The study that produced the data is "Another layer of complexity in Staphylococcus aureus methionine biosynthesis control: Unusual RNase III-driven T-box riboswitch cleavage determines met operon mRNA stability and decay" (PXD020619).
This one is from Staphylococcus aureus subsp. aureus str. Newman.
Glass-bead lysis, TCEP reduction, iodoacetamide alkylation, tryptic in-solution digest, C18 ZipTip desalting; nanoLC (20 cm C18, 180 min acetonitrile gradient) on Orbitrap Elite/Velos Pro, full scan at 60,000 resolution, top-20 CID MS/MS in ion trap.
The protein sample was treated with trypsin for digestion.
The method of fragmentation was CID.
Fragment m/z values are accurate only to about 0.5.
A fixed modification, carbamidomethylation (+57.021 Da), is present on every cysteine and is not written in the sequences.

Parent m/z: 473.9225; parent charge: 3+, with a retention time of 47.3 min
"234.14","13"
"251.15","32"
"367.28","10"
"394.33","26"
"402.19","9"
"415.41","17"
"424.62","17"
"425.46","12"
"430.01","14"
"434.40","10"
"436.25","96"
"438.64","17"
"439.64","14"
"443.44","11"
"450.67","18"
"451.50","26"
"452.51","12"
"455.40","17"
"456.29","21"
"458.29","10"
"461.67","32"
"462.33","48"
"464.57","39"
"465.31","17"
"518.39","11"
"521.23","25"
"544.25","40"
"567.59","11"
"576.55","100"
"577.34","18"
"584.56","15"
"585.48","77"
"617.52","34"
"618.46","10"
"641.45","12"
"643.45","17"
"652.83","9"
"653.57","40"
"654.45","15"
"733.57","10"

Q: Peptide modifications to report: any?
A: Yes, a heavy SILAC label on K6 and a heavy SILAC label on R11.

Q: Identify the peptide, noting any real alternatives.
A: LHQFDK[+8.0142]VEMVR[+10.0083] (very strong)

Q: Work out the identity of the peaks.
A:
- 415.41: y3
- 544.25: y4
- 643.45: y5
- 521.23: y8++
- 585.48: y9++
- 436.25: y10+++
- 251.15: b2
- 641.45: b5

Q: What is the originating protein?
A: Serine--tRNA ligase (serS, A6QD48), residues 278 to 288.

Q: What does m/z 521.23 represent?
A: m/z 521.23 is y8++: the last 8 residues (FDKVEMVR), charge 2+.